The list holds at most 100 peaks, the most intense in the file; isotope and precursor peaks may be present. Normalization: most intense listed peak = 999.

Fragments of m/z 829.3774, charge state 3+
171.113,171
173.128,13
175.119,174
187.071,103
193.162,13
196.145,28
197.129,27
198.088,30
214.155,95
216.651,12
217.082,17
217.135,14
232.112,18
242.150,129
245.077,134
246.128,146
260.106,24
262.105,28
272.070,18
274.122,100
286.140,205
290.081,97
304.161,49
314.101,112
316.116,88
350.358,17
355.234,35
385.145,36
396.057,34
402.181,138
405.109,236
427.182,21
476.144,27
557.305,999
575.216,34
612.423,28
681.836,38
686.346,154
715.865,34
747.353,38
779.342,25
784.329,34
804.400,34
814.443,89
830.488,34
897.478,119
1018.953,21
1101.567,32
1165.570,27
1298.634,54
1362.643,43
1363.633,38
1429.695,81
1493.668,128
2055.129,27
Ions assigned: y5 = 557.305, internal-DEC(cam) = 405.109, b3 = 286.140, y1 = 175.119, b2 = 171.113, y6 = 686.346, internal-C(cam)I-CO = 246.128, internal-C(cam)IQ = 402.181, internal-DE = 245.077, internal-IQ = 242.150, y8-CH4SO = 897.478, internal-AD = 187.071, internal-C(cam)I = 274.122, internal-EC(cam) = 290.081, internal-IQ-CO = 214.155, y7 = 814.443, internal-ADE = 316.116, y2 = 304.161, y14-CH4SO++ = 747.353, internal-IQI = 355.234, b5 = 575.216, y10-CH4SO = 1101.567, internal-ADEC(cam) = 476.144, y10 = 1165.570, y14++ = 779.342, internal-EC(cam)-H2O = 272.070, internal-DE-CO = 217.082
Top candidate: VADEC(cam)IQIM(ox)GGMGFM(ox)KEPGVER - 45%; else VADEC(cam)IQIMGGM(ox)GFM(ox)KEPGVER - 40%
Protein match: Very long-chain specific acyl-CoA dehydrogenase, mitochondrial (Acadvl, P50544)
Protein's organism: Mus musculus
Precursor neutral mass: 2485.110 Da

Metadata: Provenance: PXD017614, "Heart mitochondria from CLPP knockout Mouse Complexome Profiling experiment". The sample material stems from Mus musculus. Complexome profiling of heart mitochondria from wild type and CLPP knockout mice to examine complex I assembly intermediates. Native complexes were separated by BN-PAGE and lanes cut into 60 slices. The sample: material: heart mitochondria; extract: digitonin, BN-PAGE gel slices. For digestion, trypsin was used. Run on Q Exactive. Fragments with a clear isotope pattern were recalculated as singly charged ions.